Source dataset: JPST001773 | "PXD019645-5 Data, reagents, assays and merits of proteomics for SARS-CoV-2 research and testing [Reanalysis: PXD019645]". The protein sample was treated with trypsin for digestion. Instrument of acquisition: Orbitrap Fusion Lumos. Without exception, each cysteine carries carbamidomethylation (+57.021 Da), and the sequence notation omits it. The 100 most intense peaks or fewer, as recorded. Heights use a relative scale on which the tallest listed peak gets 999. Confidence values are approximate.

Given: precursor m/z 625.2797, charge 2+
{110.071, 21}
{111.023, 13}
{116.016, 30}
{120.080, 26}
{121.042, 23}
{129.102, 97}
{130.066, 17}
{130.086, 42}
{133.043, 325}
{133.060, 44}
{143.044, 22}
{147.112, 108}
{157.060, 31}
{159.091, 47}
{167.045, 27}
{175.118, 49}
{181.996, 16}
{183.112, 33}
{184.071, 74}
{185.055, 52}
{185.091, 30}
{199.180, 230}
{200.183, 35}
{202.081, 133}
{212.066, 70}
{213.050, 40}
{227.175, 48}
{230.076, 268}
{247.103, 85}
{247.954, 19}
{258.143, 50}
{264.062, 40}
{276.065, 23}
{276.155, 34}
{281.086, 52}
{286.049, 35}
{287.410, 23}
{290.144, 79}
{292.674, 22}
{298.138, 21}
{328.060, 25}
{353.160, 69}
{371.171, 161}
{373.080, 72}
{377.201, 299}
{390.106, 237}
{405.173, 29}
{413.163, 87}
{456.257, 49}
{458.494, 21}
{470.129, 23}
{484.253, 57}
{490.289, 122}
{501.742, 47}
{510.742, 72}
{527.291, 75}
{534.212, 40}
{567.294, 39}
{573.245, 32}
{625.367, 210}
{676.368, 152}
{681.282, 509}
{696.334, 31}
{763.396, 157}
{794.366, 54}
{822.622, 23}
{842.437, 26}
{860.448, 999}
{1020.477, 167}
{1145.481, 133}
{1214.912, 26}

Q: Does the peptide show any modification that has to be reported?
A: No modification to report.

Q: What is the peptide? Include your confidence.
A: NDCPTWVTEK
How sure: 0.99

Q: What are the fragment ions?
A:
mz,ion
147.112,y1
276.155,y2
377.201,y3
763.396,y6
860.448,y7
1020.477,y8
510.742,y8^2+
230.076,b2
390.106,b3
129.102,y1-H2O
130.086,y1-NH3
258.143,y2-H2O
842.437,y7-H2O
501.742,y8-H2O^2+
212.066,b2-H2O
213.050,b2-NH3
373.080,b3-NH3
470.129,b4-NH3
202.081,a2
276.065,int DC
484.253,int PTWV
133.043,immonium C(cam)
159.091,immonium W